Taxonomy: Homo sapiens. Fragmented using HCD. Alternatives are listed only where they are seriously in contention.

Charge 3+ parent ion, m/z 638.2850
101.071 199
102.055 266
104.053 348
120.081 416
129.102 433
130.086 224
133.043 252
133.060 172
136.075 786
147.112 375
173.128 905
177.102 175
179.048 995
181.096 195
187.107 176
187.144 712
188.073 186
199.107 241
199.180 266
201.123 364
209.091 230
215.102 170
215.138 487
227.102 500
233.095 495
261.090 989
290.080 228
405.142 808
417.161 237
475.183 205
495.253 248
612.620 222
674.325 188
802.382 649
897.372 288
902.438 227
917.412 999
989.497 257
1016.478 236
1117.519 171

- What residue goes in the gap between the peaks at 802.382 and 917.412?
  The observed gap, 115.030, agrees with the residue mass of aspartate (D), 115.027.

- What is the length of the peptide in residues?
  The peptide is 16 residues long.

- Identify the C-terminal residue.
  That is cysteine (C).

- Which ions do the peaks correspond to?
  101.071 immonium Q
102.055 immonium E
104.053 immonium M
133.043 immonium C(cam)
136.075 immonium Y
173.128 int. TV-CO
179.048 y1
187.107 int. VD-CO
199.107 int. PE-CO
201.123 int. TV
209.091 int. PE-H2O
215.102 int. VD
227.102 int. PE
233.095 a2
261.090 b2
290.080 y2-H2O
405.142 y3
475.183 b4
674.325 y5
802.382 y6
897.372 b8
917.412 y7
1016.478 y8
1117.519 y9

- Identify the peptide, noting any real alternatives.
  MEVDYSATVDQRLPEC(+57.02) (confidence 99%)

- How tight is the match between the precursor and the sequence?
  Taking 638.2854 as the calculated m/z, the error equals -0.6 ppm.

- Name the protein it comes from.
  26S proteasome non-ATPase regulatory subunit 12 (PSMD12, O00232), residues 16 to 31.

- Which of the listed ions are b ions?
  b2, b4 and b8.

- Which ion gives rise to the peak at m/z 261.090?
  m/z 261.090 is due to b2, that is, the first 2 residues (ME), charge 1+.